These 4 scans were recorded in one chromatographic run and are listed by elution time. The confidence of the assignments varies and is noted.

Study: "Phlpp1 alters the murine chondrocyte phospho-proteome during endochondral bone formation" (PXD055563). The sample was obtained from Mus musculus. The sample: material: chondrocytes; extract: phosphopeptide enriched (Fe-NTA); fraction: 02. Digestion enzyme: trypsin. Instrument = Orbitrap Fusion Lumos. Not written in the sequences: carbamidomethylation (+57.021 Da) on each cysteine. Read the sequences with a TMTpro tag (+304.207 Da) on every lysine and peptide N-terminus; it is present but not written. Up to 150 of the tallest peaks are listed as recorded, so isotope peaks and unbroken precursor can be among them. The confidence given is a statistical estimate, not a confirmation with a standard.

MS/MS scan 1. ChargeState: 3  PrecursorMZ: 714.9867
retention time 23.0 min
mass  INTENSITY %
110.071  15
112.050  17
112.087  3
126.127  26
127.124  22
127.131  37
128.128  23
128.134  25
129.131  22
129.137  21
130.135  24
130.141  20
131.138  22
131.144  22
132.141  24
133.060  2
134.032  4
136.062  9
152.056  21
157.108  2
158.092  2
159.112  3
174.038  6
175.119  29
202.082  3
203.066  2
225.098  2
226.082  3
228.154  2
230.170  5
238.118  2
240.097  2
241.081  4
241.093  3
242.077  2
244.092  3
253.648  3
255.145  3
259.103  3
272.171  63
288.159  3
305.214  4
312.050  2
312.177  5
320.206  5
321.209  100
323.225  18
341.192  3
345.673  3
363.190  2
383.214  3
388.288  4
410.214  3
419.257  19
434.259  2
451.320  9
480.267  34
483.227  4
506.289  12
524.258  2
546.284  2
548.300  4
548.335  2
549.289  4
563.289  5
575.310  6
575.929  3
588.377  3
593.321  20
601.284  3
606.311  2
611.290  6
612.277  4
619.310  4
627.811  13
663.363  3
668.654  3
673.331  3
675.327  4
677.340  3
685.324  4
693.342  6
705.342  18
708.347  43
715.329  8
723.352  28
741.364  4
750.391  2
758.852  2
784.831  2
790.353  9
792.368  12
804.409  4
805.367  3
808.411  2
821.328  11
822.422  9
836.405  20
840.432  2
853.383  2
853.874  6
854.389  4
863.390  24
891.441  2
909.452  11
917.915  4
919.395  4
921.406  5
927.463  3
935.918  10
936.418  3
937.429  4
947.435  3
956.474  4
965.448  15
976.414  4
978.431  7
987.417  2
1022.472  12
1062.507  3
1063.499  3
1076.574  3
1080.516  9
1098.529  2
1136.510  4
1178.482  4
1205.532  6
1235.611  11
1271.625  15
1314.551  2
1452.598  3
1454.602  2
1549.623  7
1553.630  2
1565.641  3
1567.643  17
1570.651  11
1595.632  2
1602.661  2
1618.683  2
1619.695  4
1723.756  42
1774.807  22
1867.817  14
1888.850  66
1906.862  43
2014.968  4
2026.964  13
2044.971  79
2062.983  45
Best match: NSSDQEGNSVSSS(ph)PAHR
Match confidence: likely, 80%
Alternatives: NSSDQEGNSVSS(ph)SPAHR - long shot, 10%; NSSDQEGNSVS(ph)SSPAHR - long shot, 5%
Too few site-determining ions to place the modification firmly.
Protein's organism: Mus musculus
Ion assignments (first sequence): 175.119 [y1]; 312.177 [y2]; 383.214 [y3]; 480.267 [y4]; 821.328 [y7]; 419.257 [b1]; 506.289 [b2]; 593.321 [b3]; 708.347 [b4]; 836.405 [b5]; 965.448 [b6]; 1022.472 [b7]; 1136.510 [b8]; 157.108 [y1-H2O]; 158.092 [y1-NH3]; 549.289 [y5-H3PO4]; 723.352 [y7-H3PO4]; 822.422 [y8-H3PO4]; 909.452 [y9-H3PO4]; 1080.516 [y11-H3PO4]; 575.310 [b3-H2O]; 947.435 [b6-H2O]; 1205.532 [b9-H2O]; 935.918 [b16-H3PO4^2]; 808.411 [a5]; 241.093 [int GNS-H2O]; 259.103 [int GNS]; 110.071 [Imm-H]; 112.087 [Imm-R-NH3]; 305.214 [whole tag]; 126.127 [reporter ion]; 127.124 [reporter ion]; 127.131 [reporter ion]; 128.128 [reporter ion]; 128.134 [reporter ion]; 129.131 [reporter ion]; 129.137 [reporter ion]; 130.135 [reporter ion]; 130.141 [reporter ion]; 131.138 [reporter ion]; 131.144 [reporter ion]; 132.141 [reporter ion]; 936.418 [b16-H3PO4^2 iso1]

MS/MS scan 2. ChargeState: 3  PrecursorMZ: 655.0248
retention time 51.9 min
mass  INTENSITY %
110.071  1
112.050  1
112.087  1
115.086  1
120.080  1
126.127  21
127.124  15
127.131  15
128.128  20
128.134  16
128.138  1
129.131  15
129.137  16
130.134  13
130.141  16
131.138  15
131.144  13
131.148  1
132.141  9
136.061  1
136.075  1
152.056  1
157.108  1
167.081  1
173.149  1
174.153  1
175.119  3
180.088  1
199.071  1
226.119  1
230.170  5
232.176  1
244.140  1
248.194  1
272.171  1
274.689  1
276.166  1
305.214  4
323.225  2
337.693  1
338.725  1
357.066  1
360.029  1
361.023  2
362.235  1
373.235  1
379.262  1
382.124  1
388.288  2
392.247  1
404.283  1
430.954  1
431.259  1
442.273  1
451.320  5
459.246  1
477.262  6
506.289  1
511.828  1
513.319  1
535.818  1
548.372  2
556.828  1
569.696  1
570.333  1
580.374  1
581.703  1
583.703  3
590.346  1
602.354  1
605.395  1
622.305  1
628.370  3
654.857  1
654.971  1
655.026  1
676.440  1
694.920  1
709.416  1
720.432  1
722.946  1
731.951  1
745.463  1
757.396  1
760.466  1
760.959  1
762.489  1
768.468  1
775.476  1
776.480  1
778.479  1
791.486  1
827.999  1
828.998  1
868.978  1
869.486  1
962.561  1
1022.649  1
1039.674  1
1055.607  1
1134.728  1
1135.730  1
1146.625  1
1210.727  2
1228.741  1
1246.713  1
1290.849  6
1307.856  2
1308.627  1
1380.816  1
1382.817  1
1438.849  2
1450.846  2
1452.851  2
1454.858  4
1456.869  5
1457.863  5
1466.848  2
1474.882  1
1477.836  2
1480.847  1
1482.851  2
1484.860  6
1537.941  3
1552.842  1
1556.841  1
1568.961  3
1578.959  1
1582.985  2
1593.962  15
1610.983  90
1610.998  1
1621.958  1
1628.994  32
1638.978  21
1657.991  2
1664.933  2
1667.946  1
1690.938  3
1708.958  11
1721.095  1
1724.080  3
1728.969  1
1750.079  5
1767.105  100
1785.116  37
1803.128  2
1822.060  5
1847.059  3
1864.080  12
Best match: GDIKS(ph)KS(ph)R
Match confidence: very likely, 85%
Alternatives: GDLKS(ph)KS(ph)R - long shot, 5%
Leucine and isoleucine cannot be told apart here.
Modified residues: phosphorylation on S5 and phosphorylation on S7
Ion assignments (first sequence): 175.119 [y1]; 362.235 [b1]; 477.262 [b2]; 590.346 [b3]; 1022.649 [b4]; 511.828 [b4^2]; 1621.958 [b6]; 157.108 [y1-H2O]; 244.140 [y2-H3PO4]; 676.440 [y3-H3PO4]; 757.396 [y3-NH3]; 338.725 [y3-H3PO4^2]; 694.920 [y6-H3PO4^2]; 459.246 [b2-H2O]; 762.489 [b6-H3PO4^2]; 1690.938 [b7-H3PO4]; 1593.962 [a6]; 655.026 [precursor^3]; 112.087 [Imm-R-NH3]; 305.214 [whole tag]; 126.127 [reporter ion]; 127.124 [reporter ion]; 127.131 [reporter ion]; 128.128 [reporter ion]; 128.134 [reporter ion]; 128.138 [reporter ion]; 129.131 [reporter ion]; 129.137 [reporter ion]; 130.134 [reporter ion]; 130.141 [reporter ion]; 131.138 [reporter ion]; 131.144 [reporter ion]; 131.148 [reporter ion]; 132.141 [reporter ion]

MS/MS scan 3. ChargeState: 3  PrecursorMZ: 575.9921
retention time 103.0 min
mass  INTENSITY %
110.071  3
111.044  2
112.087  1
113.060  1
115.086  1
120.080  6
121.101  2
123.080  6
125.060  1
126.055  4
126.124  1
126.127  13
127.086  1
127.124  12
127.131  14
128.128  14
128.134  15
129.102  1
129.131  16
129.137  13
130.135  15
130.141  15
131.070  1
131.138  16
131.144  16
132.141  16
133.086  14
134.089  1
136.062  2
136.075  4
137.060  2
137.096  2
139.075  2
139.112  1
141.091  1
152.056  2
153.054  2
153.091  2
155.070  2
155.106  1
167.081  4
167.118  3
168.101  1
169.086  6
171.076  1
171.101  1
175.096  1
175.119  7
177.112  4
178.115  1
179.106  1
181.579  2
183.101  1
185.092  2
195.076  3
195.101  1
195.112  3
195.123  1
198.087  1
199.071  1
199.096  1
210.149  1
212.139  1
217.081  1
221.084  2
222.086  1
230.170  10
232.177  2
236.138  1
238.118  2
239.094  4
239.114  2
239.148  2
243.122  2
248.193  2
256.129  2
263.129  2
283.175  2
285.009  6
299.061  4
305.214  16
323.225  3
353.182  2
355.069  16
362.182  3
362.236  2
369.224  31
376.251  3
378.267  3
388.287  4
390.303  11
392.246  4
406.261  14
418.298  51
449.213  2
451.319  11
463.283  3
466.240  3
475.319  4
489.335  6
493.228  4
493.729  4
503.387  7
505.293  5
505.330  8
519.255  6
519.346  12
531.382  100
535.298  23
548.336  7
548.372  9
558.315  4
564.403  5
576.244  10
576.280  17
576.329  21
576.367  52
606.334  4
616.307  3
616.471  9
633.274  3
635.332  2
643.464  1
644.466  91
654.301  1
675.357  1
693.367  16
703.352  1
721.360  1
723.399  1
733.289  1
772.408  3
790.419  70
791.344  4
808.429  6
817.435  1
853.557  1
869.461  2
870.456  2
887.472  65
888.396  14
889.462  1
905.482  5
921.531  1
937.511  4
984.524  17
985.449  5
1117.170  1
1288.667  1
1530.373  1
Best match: LLLPPPSAPS(ph)PPR
Match confidence: near certain, 99%
Modified residues: phosphorylation on S10
Protein's organism: Mus musculus
Ion assignments: 175.119 [y1]; 369.224 [y3]; 633.274 [y5]; 791.344 [y7]; 888.396 [y8]; 985.449 [y9]; 493.228 [y9^2]; 418.298 [b1]; 531.382 [b2]; 644.466 [b3]; 535.298 [y5-H3PO4]; 606.334 [y6-H3PO4]; 693.367 [y7-H3PO4]; 790.419 [y8-H3PO4]; 887.472 [y9-H3PO4]; 984.524 [y10-H3PO4]; 390.303 [a1]; 503.387 [a2]; 616.471 [a3]; 167.081 [int PS-H2O]; 167.118 [int PP-CO]; 185.092 [int PS]; 195.112 [int PP]; 238.118 [int PSA-H2O]; 256.129 [int PSA]; 353.182 [int PPSA]; 112.087 [Imm-R-NH3]; 305.214 [whole tag]; 126.124 [reporter ion]; 126.127 [reporter ion]; 127.124 [reporter ion]; 127.131 [reporter ion]; 128.128 [reporter ion]; 128.134 [reporter ion]; 129.131 [reporter ion]; 129.137 [reporter ion]; 130.135 [reporter ion]; 130.141 [reporter ion]; 131.138 [reporter ion]; 131.144 [reporter ion]; 132.141 [reporter ion]; 493.729 [y9^2 iso1]

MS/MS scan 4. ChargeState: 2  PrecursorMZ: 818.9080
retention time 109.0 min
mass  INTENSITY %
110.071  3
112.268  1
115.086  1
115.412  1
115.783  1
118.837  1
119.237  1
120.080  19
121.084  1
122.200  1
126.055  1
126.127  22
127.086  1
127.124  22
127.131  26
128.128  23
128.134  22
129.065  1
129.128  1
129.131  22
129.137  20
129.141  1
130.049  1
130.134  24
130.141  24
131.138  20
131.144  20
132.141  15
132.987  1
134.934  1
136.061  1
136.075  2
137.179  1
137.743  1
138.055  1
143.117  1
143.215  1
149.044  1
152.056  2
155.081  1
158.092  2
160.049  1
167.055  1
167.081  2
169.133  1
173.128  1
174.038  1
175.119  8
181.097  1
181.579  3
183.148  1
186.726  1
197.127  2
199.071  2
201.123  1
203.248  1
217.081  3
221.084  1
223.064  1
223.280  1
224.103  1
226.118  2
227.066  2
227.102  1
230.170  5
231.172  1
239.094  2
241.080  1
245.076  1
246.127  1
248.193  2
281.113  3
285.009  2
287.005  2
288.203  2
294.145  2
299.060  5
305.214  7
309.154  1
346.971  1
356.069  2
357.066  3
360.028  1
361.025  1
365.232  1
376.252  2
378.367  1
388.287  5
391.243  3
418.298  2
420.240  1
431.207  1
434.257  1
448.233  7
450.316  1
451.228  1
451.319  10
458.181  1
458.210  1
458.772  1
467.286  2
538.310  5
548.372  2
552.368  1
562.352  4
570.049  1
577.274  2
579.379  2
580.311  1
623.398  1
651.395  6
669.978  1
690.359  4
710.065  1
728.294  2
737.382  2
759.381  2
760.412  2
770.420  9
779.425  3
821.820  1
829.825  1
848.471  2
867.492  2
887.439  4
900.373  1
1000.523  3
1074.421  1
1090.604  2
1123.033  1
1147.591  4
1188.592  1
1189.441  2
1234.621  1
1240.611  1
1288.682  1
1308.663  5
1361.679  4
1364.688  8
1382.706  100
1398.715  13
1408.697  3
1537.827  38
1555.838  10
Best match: SFLQS(ph)LECLR
Match confidence: very likely, 90%
Modified residues: phosphorylation on S5
Ion assignments: 175.119 [y1]; 288.203 [y2]; 448.233 [y3]; 577.274 [y4]; 690.359 [y5]; 158.092 [y1-NH3]; 431.207 [y3-NH3]; 759.381 [y6-H3PO4]; 887.439 [y7-H3PO4]; 1000.523 [y8-H3PO4]; 1147.591 [y9-H3PO4]; 120.080 [Imm-F]; 305.214 [whole tag]; 126.127 [reporter ion]; 127.124 [reporter ion]; 127.131 [reporter ion]; 128.128 [reporter ion]; 128.134 [reporter ion]; 129.128 [reporter ion]; 129.131 [reporter ion]; 129.137 [reporter ion]; 129.141 [reporter ion]; 130.134 [reporter ion]; 130.141 [reporter ion]; 131.138 [reporter ion]; 131.144 [reporter ion]; 132.141 [reporter ion]; 121.084 [Imm-F iso1]